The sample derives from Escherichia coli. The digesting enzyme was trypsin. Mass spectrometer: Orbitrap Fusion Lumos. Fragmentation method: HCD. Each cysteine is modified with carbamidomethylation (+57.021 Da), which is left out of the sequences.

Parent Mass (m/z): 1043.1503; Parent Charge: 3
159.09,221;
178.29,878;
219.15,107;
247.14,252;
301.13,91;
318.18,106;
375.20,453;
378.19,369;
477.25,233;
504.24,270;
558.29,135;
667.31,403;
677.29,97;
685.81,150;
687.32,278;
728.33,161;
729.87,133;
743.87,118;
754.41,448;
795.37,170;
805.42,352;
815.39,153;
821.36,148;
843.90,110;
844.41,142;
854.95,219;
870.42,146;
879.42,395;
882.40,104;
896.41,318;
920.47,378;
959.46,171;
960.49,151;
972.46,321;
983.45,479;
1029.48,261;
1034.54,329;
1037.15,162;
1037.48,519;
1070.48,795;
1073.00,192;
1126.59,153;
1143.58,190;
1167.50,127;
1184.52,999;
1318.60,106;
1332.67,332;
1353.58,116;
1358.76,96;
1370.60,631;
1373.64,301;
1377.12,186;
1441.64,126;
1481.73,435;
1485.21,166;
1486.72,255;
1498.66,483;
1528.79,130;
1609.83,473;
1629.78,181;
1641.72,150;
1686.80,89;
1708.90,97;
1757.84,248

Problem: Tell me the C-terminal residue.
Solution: Lysine (K)

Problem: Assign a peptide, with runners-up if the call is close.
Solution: FGSSISGSHVAIDDIE(me)GAWNSSTQYEGGNK (prob. 0.90)

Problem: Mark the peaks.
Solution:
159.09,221 imm(W);
178.29,878 n/a;
219.15,107 n/a;
247.14,252 n/a;
301.13,91 internal WN;
318.18,106 y3;
375.20,453 y4;
378.19,369 n/a;
477.25,233 n/a;
504.24,270 y5;
558.29,135 n/a;
667.31,403 y6;
677.29,97 y12-NH3++;
685.81,150 y12++;
687.32,278 b14++;
728.33,161 n/a;
729.87,133 n/a;
743.87,118 b15++;
754.41,448 n/a;
795.37,170 y7;
805.42,352 n/a;
815.39,153 b16++;
821.36,148 y15++;
843.90,110 b17++;
844.41,142 b17++ isotope;
854.95,219 n/a;
870.42,146 b18-H2O++;
879.42,395 b18++;
882.40,104 n/a;
896.41,318 y8;
920.47,378 n/a;
959.46,171 b10;
960.49,151 n/a;
972.46,321 b19++;
983.45,479 y9;
1029.48,261 b20++;
1034.54,329 n/a;
1037.15,162 precursor-H2O+++;
1037.48,519 precursor-NH3+++;
1070.48,795 y10;
1073.00,192 b21++;
1126.59,153 n/a;
1143.58,190 b12;
1167.50,127 y11-NH3;
1184.52,999 y11;
1318.60,106 y25++;
1332.67,332 n/a;
1353.58,116 y12-NH3;
1358.76,96 n/a;
1370.60,631 y12;
1373.64,301 b14;
1377.12,186 b26++;
1441.64,126 y13;
1481.73,435 n/a;
1485.21,166 n/a;
1486.72,255 b15;
1498.66,483 y14;
1528.79,130 n/a;
1609.83,473 n/a;
1629.78,181 b16;
1641.72,150 y15;
1686.80,89 b17;
1708.90,97 n/a;
1757.84,248 b18